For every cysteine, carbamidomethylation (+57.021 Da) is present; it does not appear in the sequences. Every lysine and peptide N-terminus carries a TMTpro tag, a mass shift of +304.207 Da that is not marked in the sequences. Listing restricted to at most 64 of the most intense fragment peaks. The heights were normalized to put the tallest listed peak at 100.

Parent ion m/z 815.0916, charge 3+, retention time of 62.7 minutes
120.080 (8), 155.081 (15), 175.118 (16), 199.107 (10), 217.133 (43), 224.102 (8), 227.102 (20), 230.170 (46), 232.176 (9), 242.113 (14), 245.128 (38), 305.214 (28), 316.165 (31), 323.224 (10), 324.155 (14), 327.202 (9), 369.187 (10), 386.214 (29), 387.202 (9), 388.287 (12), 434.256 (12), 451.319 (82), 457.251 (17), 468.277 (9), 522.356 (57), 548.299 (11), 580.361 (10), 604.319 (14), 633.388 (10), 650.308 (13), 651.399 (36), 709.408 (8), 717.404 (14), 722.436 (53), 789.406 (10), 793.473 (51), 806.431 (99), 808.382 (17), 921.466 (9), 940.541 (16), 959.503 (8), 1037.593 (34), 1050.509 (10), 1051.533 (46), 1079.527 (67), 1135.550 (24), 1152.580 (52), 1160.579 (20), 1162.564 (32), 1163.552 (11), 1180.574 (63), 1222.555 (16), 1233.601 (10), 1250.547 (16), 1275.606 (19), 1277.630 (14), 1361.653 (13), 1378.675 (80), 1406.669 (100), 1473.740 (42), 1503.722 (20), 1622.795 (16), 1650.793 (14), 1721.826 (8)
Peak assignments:
y1: 451.319
y2: 522.356
y3: 651.399
y4: 722.436
y5: 793.473
y6: 940.541
y7: 1037.593
b4: 806.431
b7: 1079.527
b8: 1180.574
b9: 1277.630
b10: 1406.669
b11: 1503.722
b12: 1650.793
b13: 1721.826
y3-H2O: 633.388
b4-NH3: 789.406
b8-H2O: 1162.564
b8-NH3: 1163.552
a7: 1051.533
a8: 1152.580
a10: 1378.675
a12: 1622.795
internal TP: 199.107
internal PF-CO: 217.133
internal PE: 227.102
internal PF: 245.128
internal PFA: 316.165
internal PEP: 324.155
internal PFAA: 387.202
imm(F): 120.080
tag ion: 305.214
Interpretation: RETDGSETPEPFAAEAK (firm)
Monoisotopic mass: 2442.2524 Da; Error: +0.2 ppm; Intensity explained: 70%; Backbone bonds with an ion: 11 of 16; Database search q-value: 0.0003; Protein: Staphylococcal nuclease domain-containing protein 1 (Snd1, Q78PY7); Measured neutral mass: 2442.253 Da

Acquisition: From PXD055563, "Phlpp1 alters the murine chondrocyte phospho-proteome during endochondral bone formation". In terms of species, the sample is from Mus musculus. Conditions of this sample: material: chondrocytes; extract: total protein (unenriched); fraction: 02. Proteins were cut into peptides with trypsin. Source instrument: Orbitrap Fusion Lumos.